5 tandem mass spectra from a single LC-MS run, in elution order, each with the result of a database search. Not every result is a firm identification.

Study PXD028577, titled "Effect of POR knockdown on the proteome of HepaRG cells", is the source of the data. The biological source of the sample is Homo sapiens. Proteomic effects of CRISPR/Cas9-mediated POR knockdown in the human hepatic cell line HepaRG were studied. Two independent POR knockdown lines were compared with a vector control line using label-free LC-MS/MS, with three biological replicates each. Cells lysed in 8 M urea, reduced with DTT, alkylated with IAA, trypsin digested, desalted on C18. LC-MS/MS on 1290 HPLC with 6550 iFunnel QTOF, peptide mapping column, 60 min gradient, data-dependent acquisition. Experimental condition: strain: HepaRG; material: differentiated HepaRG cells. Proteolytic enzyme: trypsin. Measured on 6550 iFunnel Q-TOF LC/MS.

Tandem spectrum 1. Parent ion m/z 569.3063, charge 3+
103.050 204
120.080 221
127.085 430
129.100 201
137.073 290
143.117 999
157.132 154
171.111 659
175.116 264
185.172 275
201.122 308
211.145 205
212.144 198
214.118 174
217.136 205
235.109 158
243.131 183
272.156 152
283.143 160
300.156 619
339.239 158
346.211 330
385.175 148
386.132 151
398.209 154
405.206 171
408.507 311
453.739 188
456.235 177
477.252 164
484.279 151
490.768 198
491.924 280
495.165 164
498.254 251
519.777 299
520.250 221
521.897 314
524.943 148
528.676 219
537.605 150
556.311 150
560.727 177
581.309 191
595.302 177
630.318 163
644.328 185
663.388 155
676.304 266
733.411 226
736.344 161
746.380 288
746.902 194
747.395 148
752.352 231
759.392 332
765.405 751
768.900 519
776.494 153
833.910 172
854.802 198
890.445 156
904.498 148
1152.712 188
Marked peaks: 175.116 -> y1 +R, 595.302 -> y4 +C(cam)FI, 765.405 -> y6 +GI, 171.111 -> b2 +AV, 300.156 -> b3 +E, 484.279 -> b5 +LA, 556.311 -> b11 2+, 759.392 -> y13-H2O 2+, 490.768 -> b10-H2O 2+, 143.117 -> a2, 272.156 -> a3, 120.080 -> imm. F
Sequence: AVELAANTK(carb)GIC(cam)FIR [outside chance, 25%]

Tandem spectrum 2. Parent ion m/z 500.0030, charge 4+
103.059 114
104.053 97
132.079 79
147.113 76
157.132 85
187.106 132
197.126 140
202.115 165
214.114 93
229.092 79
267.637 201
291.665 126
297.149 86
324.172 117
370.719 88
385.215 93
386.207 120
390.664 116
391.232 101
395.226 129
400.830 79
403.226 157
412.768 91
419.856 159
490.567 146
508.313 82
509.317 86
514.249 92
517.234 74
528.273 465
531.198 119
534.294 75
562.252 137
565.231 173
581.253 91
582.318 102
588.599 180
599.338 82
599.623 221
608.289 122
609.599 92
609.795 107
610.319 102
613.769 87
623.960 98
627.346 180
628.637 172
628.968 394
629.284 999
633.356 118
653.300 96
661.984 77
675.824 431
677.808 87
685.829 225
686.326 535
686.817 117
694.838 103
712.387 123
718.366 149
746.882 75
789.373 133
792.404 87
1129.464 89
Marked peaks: 147.113 -> y1 +K, 403.226 -> y3 +QQ, 202.115 -> y3 2+, 267.637 -> y4 2+ +M, 629.284 -> y10 2+, 685.829 -> y11 2+ +L, 528.273 -> b5, 627.346 -> b6 +V, 385.215 -> y3-H2O, 386.207 -> y3-NH3, 517.234 -> y4-NH3, 610.319 -> b6-NH3, 104.053 -> imm. M
Sequence: ISVNNVLPVFDNLMQQK with a calcium ion in place of two protons (+37.947 Da) (unlocalised) [uncertain, 40%]

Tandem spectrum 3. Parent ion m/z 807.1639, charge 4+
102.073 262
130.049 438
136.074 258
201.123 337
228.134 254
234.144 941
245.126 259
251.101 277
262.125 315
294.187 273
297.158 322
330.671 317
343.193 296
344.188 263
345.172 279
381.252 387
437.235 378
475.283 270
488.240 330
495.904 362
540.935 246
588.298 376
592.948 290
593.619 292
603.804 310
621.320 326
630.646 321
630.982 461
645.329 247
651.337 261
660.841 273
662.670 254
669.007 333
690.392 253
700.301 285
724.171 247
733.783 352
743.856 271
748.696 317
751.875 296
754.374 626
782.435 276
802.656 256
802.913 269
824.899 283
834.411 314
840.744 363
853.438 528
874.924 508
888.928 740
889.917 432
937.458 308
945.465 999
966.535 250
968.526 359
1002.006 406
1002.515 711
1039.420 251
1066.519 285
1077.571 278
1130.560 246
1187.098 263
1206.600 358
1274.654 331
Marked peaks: 234.144 -> y2 +SK, 475.283 -> y4 +IQ, 853.438 -> y7 +YSQ, 824.899 -> b14 2+, 888.928 -> b15 2+ +Q, 592.948 -> b15 3+, 945.465 -> b16 2+ +I, 630.646 -> b16 3+, 1002.006 -> b17 2+ +I, 1130.560 -> b19 2+ +QE, 1187.098 -> b20 2+ +I, 344.188 -> y3-H2O, 345.172 -> y3-NH3, 1206.600 -> y10-NH3, 603.804 -> y10-NH3 2+, 802.656 -> prec-H2O 4+, 802.913 -> prec-NH3 4+, 136.074 -> imm. Y, 630.982 -> b16 3+ isotope, 1002.515 -> b17 2+ isotope
Sequence: ESWHGKPLPK(carb)NMAEQIIQEIYSQIQSK [outside chance, 20%] / ESWHGK(carb)PLPKNMAEQIIQEIYSQIQSK [outside chance, 5%] / (carb)-ESWHGKPLPKNMAEQIIQEIYSQIQSK [outside chance, 5%]
The fragments leave the site open.

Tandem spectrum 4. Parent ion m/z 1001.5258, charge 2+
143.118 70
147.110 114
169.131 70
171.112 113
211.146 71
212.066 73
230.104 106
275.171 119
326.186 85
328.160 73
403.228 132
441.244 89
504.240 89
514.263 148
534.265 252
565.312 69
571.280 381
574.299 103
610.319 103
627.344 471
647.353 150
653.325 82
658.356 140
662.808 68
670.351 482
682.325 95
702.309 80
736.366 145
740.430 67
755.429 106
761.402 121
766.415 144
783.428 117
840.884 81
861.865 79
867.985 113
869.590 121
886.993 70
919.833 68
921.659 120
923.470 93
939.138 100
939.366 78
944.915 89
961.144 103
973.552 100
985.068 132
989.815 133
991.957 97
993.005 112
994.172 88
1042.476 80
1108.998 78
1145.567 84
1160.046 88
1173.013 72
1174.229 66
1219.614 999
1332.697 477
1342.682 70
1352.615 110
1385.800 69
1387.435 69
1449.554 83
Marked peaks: 275.171 -> y2 +QK, 403.228 -> y3 +Q, 534.265 -> y4 +M, 647.353 -> y5 +L, 761.402 -> y6 +N, 1219.614 -> y10, 610.319 -> y10 2+, 1332.697 -> y11 +L, 923.470 -> y16 2+, 571.280 -> b5, 670.351 -> b6 +V, 783.428 -> b7 +L, 653.325 -> b6-NH3, 766.415 -> b7-NH3, 993.005 -> prec-NH3 2+, 328.160 -> VNN internal, 441.244 -> NNVL internal
Sequence: (carb)-ISVNNVLPVFDNLMQQK [favoured, 80%]

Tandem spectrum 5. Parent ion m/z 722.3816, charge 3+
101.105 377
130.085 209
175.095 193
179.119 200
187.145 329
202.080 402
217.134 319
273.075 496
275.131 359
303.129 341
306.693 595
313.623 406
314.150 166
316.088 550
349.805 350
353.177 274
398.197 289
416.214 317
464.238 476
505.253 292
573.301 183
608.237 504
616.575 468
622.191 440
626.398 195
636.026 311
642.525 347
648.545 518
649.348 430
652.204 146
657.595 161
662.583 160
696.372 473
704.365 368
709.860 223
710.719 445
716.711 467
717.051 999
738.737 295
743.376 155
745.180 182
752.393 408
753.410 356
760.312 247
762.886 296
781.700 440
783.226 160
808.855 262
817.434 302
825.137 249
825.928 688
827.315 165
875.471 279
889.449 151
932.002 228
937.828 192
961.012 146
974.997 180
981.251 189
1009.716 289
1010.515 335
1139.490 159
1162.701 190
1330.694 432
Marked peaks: no ion series assigned
Sequence: unidentified